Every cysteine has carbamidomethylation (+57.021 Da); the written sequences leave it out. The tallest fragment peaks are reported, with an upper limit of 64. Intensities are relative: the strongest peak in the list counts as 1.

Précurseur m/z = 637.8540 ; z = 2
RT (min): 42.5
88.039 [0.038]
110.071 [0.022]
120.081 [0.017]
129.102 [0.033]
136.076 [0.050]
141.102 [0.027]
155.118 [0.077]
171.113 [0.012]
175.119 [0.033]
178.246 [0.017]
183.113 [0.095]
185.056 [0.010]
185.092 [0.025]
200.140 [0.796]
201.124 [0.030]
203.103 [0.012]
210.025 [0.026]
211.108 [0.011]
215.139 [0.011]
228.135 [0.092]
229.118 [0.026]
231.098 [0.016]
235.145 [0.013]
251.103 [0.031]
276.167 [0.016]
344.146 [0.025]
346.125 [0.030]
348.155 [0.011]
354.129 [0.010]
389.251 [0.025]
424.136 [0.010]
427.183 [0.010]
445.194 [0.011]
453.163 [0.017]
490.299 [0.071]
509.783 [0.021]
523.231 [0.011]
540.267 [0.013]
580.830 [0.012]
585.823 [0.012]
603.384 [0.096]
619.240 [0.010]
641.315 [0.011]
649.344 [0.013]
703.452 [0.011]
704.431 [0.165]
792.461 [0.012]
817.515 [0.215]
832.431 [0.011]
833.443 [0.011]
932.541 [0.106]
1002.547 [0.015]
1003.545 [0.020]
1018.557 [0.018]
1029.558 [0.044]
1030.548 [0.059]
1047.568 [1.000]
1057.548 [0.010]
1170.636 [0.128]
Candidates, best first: {"NIN[+0.9840]DLTLTITR": 0.99}
Mods: deamidation on N3
Molecular formula: C54H95N15O20
Backbone bonds with an ion: 10 of 10
Neutral mass: 1273.693 Da
Order taken from the database: none
Labelled peaks: 88.04: immonium D, 175.12: y1, 200.14: a2, 201.12: int(IN[+0.9840]-CO), 211.11: b2-NH3, 215.14: int(LT), 228.14: b2, 229.12: int(IN[+0.9840]), 276.17: y2, 344.15: int(IN[+0.9840]D), 389.25: y3, 445.19: int(N[+0.9840]DLT), 490.30: y4, 580.83: y10++, 603.38: y5, 704.43: y6, 817.52: y7, 932.54: y8, 1029.56: y9-H2O, 1030.55: y9-NH3, 1047.57: y9

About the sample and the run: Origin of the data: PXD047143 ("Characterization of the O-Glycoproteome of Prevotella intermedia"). Organism: Prevotella intermedia ATCC 25611 = DSM 20706. Experimental condition: strain: ATCC 25611. Protease: trypsin. These spectra were measured on Orbitrap Fusion Lumos.